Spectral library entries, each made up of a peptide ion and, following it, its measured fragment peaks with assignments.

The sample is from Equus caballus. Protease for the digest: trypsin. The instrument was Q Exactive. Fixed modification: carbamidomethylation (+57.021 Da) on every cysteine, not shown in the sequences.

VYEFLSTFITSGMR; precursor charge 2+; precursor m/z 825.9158
1388.685 : 12% y12, 1259.648 : 15% y11, 1112.578 : 19% y10, 999.495 : 54% y9, 912.456 : 13% y8,
811.415 : 18% y7, 664.345 : 11% y6, 551.261 : 16% y5, 450.213 : 10% y4, 440.181 : 13% internal YEF,
413.276 : 15%, 392.181 : 20% b3, 318.144 : 9%, 293.113 : 25% internal YE, 277.118 : 12% internal EF,
265.118 : 8% internal YE-CO, 263.139 : 43% b2, 261.160 : 8% internal FL, 249.124 : 17% internal TF, 243.117 : 9%,
235.144 : 62% a2, 233.165 : 9% internal FL-CO, 203.139 : 19%, 175.119 : 17% y1, 136.076 : 100% imm(Y)
ID confidence: firm, 99%

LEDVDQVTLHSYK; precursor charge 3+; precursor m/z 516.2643
1090.553 : 10% y9, 958.498 : 7% y8-NH3, 847.469 : 18% y7, 748.400 : 34% y6, 647.352 : 12% y5,
534.268 : 32% y4, 439.230 : 9% internal TLHS, 397.208 : 29% y3, 388.163 : 7% internal HSY, 358.161 : 16% b3,
352.198 : 13% internal TLH, 342.202 : 11%, 330.129 : 9% internal DVD, 326.135 : 9%, 310.177 : 10% y2,
298.140 : 13%, 272.160 : 10%, 271.129 : 33%, 254.150 : 13%, 246.181 : 45%,
245.077 : 18% internal ED, 244.093 : 35% internal DQ, 243.134 : 29% b2, 235.119 : 8%, 225.098 : 21% internal HS,
223.108 : 7%, 215.139 : 81% a2, 215.103 : 34% internal DV, 199.071 : 7%, 197.129 : 8%,
187.144 : 14%, 187.108 : 100% internal DV-CO, 183.113 : 7%, 175.119 : 8%, 169.098 : 8%,
156.102 : 13%, 147.113 : 49% y1, 136.076 : 11% imm(Y), 133.061 : 14%, 130.087 : 30% y1-NH3
ID confidence: firm, 99%

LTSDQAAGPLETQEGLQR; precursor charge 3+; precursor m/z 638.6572
960.474 : 17% y8, 942.466 : 9% y8-H2O, 831.432 : 27% y7, 744.354 : 8% b8, 730.385 : 19% y6,
713.359 : 7% y6-NH3, 602.326 : 39% y5, 473.283 : 46% y4, 464.286 : 15%, 435.224 : 12%,
407.230 : 13%, 375.175 : 7%, 340.187 : 11% internal PLE, 331.125 : 7% internal SDQ, 322.140 : 77%,
317.218 : 57%, 315.130 : 8% internal DQA, 304.129 : 100%, 303.178 : 8% y2, 286.151 : 8% y2-NH3,
246.182 : 9%, 244.093 : 7%, 233.165 : 8%, 230.114 : 8%, 226.119 : 7% internal AGP,
215.139 : 13% b2, 211.145 : 9%, 204.134 : 86%, 197.129 : 7% b2-H2O, 195.077 : 7%,
187.144 : 14% a2, 187.108 : 7%, 186.124 : 13%, 183.149 : 16%, 175.119 : 29% y1,
155.081 : 18%, 147.113 : 25%, 142.123 : 10%, 136.076 : 8%, 130.087 : 13%
ID confidence: firm, 99%